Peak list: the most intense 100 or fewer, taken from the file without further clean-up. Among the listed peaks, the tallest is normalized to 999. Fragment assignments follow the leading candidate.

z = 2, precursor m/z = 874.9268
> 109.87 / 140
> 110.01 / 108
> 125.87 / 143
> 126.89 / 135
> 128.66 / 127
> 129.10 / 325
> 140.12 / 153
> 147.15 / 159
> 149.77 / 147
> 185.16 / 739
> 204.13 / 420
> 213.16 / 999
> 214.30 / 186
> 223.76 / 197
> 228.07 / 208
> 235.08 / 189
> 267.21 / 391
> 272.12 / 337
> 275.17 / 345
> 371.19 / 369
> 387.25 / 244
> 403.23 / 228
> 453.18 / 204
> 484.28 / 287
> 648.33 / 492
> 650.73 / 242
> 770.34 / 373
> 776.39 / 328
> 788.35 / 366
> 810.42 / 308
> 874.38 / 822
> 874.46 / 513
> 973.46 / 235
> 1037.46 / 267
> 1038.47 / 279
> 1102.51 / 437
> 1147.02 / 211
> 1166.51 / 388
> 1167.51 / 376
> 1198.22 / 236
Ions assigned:
| m/z | ion |
|---|---|
| 129.10 | y(1)-H2O |
| 185.16 | a(2) |
| 204.13 | y(2) |
| 213.16 | b(2) |
| 272.12 | int(VDG) |
| 275.17 | y(3) |
| 371.19 | int(VDGV) |
| 403.23 | y(4) |
| 484.28 | b(5) |
| 648.33 | y(7) |
| 776.39 | y(8) |
| 973.46 | b(9) |
| 1037.46 | y(10) |
| 1038.47 | y(10) iso1 |
| 1102.51 | y(11)-CH4SO |
| 1166.51 | y(11) |
| 1167.51 | y(11) iso1 |
Proposed peptide: VLVDGVENM(+15.99)QGSTQAGK
ID confidence: almost certain
Mods: oxidation on M9 | Chemical formula: C71H121N21O28S | Monoisotopic mass: 1747.8411 Da | Precursor mass error: -1.2 ppm | Bond coverage: 9 of 16 | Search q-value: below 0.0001 | Measured neutral mass: 1747.839 Da | Stretches of unproven order: V1-L2, V3-G5, N8-M9, G11-T13, G16-K17

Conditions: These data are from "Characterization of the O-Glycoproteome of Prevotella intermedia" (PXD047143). Sample from Prevotella intermedia ATCC 25611 = DSM 20706. Experimental condition: strain: ATCC 25611. The proteins had been digested by trypsin. Acquisition instrument: Orbitrap Fusion Lumos.